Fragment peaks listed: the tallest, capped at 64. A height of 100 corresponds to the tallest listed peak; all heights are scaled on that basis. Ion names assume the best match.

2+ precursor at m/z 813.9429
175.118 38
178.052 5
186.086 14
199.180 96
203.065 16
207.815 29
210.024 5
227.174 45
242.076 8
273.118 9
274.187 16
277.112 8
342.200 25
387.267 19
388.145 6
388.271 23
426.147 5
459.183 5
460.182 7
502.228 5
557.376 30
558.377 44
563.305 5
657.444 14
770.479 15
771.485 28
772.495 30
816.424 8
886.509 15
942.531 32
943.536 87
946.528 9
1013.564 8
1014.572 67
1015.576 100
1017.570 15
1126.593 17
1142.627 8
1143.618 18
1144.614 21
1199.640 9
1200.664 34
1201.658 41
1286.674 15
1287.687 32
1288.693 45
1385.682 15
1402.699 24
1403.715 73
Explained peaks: 199.180 (a2) | 227.174 (b2) | 175.118 (y1) | 942.531 (y9) | 557.376 (y5) | 342.200 (b3) | 387.267 (y3) | 274.187 (y2) | 770.479 (y7) | 273.118 (int. SGQ) | 1013.564 (y10) | 388.145 (int. DSGQ)
Peptide call: LLDSGQAGDNVGLLVR, 99%
Mods: none
Calculated mass: 1625.8737 Da
Precursor mass error: -1.5 ppm
Intensity explained: 27%
Cleavages seen: 9 of 15
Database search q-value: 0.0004
Precursor neutral mass: 1625.871 Da
Order not fixed by the main ion series: S4-Q6, G8-D9, N10-V11, G12-L13

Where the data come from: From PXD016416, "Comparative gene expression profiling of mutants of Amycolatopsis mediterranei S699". The analysed material came from Amycolatopsis mediterranei S699. The sample: material: cells. The digestion used trypsin. Instrument = Q Exactive.